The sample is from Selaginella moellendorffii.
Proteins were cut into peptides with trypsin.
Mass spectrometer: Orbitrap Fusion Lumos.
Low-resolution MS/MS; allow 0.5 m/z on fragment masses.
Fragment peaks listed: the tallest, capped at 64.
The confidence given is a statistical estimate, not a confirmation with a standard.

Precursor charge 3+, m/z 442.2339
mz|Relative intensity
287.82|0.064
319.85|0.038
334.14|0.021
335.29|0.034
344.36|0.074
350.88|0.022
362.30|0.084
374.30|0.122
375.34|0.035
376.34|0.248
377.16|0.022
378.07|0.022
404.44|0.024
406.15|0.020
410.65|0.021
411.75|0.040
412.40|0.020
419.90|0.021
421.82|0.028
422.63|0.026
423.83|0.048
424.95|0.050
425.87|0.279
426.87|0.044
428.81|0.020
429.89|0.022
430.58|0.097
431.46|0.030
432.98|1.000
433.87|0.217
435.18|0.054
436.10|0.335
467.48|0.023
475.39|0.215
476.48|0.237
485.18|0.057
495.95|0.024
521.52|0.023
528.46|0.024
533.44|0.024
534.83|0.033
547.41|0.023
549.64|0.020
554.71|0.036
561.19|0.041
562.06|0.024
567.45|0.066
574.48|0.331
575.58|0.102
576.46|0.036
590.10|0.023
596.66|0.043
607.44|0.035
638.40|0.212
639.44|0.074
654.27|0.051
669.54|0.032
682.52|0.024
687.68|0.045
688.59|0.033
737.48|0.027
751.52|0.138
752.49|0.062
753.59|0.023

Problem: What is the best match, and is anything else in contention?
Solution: AGHDDAAIVTGIGK
Confidence: 0.99

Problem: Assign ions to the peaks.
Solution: 374.30 -> y4, 375.34 -> y4 iso1, 376.34 -> b8^2, 425.87 -> b9^2, 436.10 -> parent-H2O^3, 475.39 -> y5, 476.48 -> b10^2, 574.48 -> y6, 575.58 -> y6 iso1, 638.40 -> b7, 639.44 -> b7 iso1, 751.52 -> b8, 752.49 -> b8 iso1

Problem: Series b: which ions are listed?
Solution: b7, b8, b9 and b10.

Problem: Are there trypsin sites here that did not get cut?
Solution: Count: 0.

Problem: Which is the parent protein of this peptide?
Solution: acetyl-CoA carboxytransferase (SELMODRAFT_162780, D8TBU9), residues 109 to 122; it is shared, with other genes numbering 1.